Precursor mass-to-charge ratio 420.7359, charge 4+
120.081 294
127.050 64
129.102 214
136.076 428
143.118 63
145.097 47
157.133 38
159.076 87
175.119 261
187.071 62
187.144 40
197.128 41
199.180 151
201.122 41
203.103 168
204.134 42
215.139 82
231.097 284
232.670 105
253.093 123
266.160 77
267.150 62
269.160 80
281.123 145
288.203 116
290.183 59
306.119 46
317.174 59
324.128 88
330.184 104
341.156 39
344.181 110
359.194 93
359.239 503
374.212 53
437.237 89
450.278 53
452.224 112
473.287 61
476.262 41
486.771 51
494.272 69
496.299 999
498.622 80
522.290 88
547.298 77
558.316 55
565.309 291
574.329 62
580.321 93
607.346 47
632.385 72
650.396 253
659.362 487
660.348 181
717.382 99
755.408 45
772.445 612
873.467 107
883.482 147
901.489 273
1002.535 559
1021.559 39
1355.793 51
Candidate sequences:
* ADHKLITELYHAIR	very strong
Precursor mass error: -0.6 ppm
Share of listed intensity explained: 68%
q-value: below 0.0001
Neutral mass: 1678.914 Da
Explained peaks:
ion	m/z
Imm-Y	136.076
a2	159.076
y1	175.119
b2	187.071
int(IT-CO)	187.144
int(IT-H2O)	197.128
int(TE-CO)	203.103
int(IT)	215.139
int(TE)	231.097
int(DH)	253.093
int(HK)	266.160
y2	288.203
b3-H2O	306.119
b3	324.128
y5++	330.184
int(ITE)	344.181
y3	359.239
b4	452.224
int(DHKL)	494.272
y4	496.299
y12+++	498.622
b5-H2O	547.298
y9++	558.316
b5	565.309
y5	659.362
y6	772.445
y7-H2O	883.482
y7	901.489
y8	1002.535
b9	1021.559

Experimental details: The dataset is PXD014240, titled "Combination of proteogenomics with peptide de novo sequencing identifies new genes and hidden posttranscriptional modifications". The sample comes from Sordaria macrospora. Experimental condition: strain: R19027 (wild type); genotype: wild type; genome: PRJNA391581; material: mycelium; time: 7 days; medium: BMM liquid medium; method: trypsin digestion, pH 8. Digestion enzyme: trypsin.